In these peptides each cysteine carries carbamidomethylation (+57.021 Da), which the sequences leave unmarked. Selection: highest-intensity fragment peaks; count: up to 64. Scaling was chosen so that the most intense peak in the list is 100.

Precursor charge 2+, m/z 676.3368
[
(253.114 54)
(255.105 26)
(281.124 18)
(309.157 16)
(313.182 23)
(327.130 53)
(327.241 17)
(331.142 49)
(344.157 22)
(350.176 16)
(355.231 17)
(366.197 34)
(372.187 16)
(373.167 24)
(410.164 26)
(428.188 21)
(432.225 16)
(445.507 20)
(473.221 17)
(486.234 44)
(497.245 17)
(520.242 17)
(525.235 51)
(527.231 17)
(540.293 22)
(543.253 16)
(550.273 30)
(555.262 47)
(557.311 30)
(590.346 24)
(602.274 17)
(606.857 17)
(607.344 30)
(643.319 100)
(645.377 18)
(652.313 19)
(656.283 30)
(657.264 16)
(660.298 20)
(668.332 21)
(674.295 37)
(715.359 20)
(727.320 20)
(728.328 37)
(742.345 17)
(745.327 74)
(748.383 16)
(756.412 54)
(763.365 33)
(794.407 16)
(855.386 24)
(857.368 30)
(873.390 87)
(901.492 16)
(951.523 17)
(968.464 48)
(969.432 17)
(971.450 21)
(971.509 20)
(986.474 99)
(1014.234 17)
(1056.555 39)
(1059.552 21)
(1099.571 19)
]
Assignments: 253.11 [y2], 255.11 [b3-H2O], 327.13 [b4-NH3], 331.14 [AQM internal], 344.16 [b4], 355.23 [QIL internal], 366.20 [y3], 372.19 [TAAQ internal], 525.24 [b6-H2O], 543.25 [b6], 607.34 [y5], 656.28 [b7-H2O], 657.26 [b7-NH3], 674.30 [b7], 727.32 [b8-H2O], 745.33 [b8], 855.39 [b9-H2O], 873.39 [b9], 968.46 [b10-H2O], 986.47 [b10], 1099.57 [b11]
Candidate: GNTAAQMAQILSF, probability 0.99
Formula: C58H94N16O19S; Theoretical neutral mass: 1350.6602 Da; Error: -0.8 ppm; Share of listed intensity explained: 43%; Bond coverage: 7 of 12; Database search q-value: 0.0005; Residues the ladder does not order: G1-A4, A5-Q6, S12-F13

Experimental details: Sampled organism(s): Homo sapiens. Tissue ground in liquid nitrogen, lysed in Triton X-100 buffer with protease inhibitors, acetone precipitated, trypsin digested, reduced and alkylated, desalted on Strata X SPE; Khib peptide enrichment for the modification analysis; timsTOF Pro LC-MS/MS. The protease used was trypsin. Tandem mass spectra were obtained on timsTOF Pro. Note that fragments of known charge are reported as if singly charged.